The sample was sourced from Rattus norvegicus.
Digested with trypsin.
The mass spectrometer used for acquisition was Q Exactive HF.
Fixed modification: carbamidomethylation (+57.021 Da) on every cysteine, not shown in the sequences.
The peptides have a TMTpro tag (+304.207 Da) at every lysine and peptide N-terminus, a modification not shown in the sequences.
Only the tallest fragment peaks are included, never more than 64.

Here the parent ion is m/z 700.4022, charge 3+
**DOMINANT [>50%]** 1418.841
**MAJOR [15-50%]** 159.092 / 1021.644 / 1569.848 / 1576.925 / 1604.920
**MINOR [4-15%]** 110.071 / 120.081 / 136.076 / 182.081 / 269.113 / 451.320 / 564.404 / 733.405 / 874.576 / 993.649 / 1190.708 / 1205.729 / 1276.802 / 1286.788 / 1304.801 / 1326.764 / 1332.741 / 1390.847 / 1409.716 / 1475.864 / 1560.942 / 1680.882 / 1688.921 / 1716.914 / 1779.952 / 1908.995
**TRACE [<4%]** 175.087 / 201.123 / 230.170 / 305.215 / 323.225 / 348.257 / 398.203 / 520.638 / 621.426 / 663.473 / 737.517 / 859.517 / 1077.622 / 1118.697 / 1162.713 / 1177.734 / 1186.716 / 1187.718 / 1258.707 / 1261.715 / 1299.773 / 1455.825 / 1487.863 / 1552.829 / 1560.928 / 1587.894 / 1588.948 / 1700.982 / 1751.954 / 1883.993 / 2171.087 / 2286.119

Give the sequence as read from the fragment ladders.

The precursor sits at m/z 700.4022 with charge 3+, so the neutral mass is 2098.185 Da.

From the N-terminus, the b series, with one proton (1.007) as its origin:
b1 737.517: +736.510 = K(+304.21) with the terminal +304.21
b2 874.576: +137.059 = H
b3 1021.644: +147.068 = F
b4 1118.697: +97.053 = P
b5 1205.729: +87.032 = S
b6 1304.801: +99.072 = V
b7 1418.841: +114.040 = N
b8 1604.920: +186.079 = W
Remainder from the last b ion to MH+ minus water: 476.26 = a gap, not read here

These steps get as far as KHFPSVNW[476.26 Da], leaving the gaps open.

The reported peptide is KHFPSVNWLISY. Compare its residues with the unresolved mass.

- LISY: calculated 476.263, observed 476.26
The whole peptide comes to 2098.186 Da, against 2098.185 measured.

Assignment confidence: very strong
Labelled peaks:
y1	182.081
y2	269.113
b1	737.517
b2	874.576
b3	1021.644
b4	1118.697
b5	1205.729
b6	1304.801
b7	1418.841
b8	1604.920
b5-H2O	1187.718
b6-H2O	1286.788
b8-NH3	1587.894
b9-NH3	1700.982
a3	993.649
a5	1177.734
a6	1276.802
a7	1390.847
a8	1576.925
int(IS)	201.123
int(PSVN)	398.203
immonium H	110.071
immonium F	120.081
immonium Y	136.076
immonium W	159.092
cleaved tag	305.215